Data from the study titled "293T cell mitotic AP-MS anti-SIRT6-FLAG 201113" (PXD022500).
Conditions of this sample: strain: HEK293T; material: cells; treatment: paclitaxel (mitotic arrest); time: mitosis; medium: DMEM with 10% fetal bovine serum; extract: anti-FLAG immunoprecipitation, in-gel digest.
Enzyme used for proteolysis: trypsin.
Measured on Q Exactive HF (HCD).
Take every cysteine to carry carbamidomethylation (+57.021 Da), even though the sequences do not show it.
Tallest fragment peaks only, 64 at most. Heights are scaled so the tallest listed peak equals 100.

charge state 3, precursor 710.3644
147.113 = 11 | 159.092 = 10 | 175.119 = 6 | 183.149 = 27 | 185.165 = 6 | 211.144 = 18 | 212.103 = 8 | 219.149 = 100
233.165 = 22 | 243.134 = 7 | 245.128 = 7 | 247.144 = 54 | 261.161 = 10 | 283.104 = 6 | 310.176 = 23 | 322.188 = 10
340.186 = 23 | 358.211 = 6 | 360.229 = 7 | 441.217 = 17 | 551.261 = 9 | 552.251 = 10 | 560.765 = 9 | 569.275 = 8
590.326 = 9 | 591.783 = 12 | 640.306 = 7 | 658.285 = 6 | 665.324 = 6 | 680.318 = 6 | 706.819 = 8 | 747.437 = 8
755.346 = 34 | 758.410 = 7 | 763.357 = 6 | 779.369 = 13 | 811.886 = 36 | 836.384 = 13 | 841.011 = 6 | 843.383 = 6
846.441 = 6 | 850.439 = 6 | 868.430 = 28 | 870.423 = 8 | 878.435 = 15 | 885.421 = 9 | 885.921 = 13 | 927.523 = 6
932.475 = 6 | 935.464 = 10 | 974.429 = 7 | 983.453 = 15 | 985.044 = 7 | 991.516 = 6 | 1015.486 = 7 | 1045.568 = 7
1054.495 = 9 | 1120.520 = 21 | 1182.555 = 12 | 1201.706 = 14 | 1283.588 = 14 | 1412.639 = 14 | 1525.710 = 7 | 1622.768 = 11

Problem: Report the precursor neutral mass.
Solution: It is 2128.071 Da, since (m/z − 1.00728) × 3 gives that value.

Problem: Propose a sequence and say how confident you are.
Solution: FVIFPIEYHDIWQMYK (fairly high)

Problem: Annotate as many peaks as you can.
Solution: y1 (147.113), imm(W) (159.092), internal PI-28 (183.149), internal PI (211.144), a2 (219.149), internal IF-28 (233.165), internal IE (243.134), internal FP (245.128), b2 (247.144), internal IF (261.161), y2 (310.176), internal PIE (340.186), internal IFP (358.211), b3 (360.229), y3 (441.217), y4-18 (551.261), y4-17 (552.251), y8^2 (560.765), y4 (569.275), internal PIEYH (640.306), y10^2 (706.819), y11^2 (763.357), y12^2 (811.886), y6 (868.430), y13^2 (885.421), y13^2 M+1 (885.921), y8 (1120.520), y9 (1283.588), y10 (1412.639), y11 (1525.710), y12 (1622.768)

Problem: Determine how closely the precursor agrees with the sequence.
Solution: Theory gives m/z 710.3570; the error is then +10.4 ppm.

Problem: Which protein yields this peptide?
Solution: Ribonucleoside-diphosphate reductase subunit M2 (RRM2, P31350), residues 80 to 95.

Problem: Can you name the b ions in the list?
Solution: b2 and b3.